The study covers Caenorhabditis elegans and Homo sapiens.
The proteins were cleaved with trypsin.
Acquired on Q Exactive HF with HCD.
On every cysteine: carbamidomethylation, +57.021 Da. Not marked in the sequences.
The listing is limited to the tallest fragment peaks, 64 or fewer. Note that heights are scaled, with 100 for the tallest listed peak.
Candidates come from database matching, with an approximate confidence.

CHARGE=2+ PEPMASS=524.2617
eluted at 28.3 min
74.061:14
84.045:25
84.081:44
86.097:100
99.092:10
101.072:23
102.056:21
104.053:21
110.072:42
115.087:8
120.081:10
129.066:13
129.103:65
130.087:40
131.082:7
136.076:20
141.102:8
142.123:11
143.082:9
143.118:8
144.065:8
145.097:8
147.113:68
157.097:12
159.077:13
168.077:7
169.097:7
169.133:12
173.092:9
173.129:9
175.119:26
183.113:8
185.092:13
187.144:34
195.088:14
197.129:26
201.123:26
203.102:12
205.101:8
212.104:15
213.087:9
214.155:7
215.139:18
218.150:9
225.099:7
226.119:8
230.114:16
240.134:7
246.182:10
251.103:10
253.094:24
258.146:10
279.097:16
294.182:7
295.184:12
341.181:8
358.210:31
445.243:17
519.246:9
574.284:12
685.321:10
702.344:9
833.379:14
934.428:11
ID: ITMQESPNK [99%]
Mass error: +2.1 ppm | Explained intensity: 54% | Bond coverage: 7 of 8 | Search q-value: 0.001 | Protein match: DNA replication licensing factor MCM2 (mcm-2, Q9XXI9) | Residues: 352-360 | Organism: Caenorhabditis elegans | Measured neutral mass: 1046.509 Da
Ions assigned: 74.061 -> T immonium; 84.045 -> E-H2O immonium; 84.081 -> K-NH3 immonium; 86.097 -> L/I immonium; 101.072 -> Q immonium; 102.056 -> E immonium; 104.053 -> M immonium; 129.103 -> y1-H2O; 130.087 -> y1-NH3; 147.113 -> y1; 187.144 -> a2; 197.129 -> b2-H2O; 215.139 -> b2; 341.181 -> y3-NH3; 358.210 -> y3; 445.243 -> y4; 574.284 -> y5; 685.321 -> y6-NH3; 702.344 -> y6; 833.379 -> y7; 934.428 -> y8